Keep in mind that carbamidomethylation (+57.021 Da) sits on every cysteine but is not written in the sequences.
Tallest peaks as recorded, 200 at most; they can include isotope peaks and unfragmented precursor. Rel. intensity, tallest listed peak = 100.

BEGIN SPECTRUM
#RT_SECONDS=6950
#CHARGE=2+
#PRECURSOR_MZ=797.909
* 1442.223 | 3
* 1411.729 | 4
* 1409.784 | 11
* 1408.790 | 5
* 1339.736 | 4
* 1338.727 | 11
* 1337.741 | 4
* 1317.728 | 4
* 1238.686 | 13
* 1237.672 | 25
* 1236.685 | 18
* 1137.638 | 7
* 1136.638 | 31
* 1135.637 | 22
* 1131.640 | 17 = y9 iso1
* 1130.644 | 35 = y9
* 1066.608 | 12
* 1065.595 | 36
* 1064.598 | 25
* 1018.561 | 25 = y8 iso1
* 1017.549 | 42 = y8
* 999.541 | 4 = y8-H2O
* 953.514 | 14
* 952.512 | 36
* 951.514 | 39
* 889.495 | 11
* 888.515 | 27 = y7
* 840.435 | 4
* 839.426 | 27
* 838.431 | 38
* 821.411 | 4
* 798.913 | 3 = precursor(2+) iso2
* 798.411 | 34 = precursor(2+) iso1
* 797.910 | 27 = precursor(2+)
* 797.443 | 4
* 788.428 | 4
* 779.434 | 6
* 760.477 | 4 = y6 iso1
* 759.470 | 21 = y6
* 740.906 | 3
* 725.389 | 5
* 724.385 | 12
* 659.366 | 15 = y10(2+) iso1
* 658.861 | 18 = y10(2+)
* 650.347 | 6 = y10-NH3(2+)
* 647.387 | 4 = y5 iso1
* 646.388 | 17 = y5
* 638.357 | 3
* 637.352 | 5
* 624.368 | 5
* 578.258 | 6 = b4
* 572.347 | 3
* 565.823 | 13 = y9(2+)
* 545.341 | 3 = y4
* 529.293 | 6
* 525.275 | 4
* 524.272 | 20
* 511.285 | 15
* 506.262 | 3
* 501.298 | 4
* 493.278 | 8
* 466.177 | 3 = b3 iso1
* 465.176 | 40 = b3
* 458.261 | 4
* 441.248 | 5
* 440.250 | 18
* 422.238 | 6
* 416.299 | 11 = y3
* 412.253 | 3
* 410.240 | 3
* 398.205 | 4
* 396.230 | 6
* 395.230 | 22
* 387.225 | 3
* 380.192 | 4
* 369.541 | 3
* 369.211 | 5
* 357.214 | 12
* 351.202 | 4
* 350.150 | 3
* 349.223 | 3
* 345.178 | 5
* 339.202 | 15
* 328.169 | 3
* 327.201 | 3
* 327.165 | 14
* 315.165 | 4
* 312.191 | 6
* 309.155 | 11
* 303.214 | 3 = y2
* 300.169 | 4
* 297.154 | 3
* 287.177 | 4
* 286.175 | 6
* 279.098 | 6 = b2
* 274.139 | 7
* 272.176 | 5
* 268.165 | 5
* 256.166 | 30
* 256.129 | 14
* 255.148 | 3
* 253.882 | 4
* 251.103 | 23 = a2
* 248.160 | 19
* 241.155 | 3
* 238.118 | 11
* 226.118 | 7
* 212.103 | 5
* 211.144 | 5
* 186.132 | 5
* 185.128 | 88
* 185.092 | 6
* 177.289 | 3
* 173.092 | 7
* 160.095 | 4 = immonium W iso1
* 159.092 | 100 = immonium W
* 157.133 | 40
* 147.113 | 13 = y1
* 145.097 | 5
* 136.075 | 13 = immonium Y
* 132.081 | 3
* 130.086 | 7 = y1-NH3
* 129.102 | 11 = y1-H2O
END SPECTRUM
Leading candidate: DYWLEELTELRK
Certainty: 0.99
Modified residues: none | Molecular formula: C73H111N17O23 | Bond coverage: 10 of 11 | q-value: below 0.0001 | Protein match: phosphoenolpyruvate carboxykinase (GTP) (NEMVEDRAFT_v1g166166, A7S416) | Residues: 579-590

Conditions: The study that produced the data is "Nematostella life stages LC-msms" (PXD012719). The sample originates from Nematostella vectensis. Digested with trypsin. The measurements used Q Exactive as the mass spectrometer and HCD for fragmentation.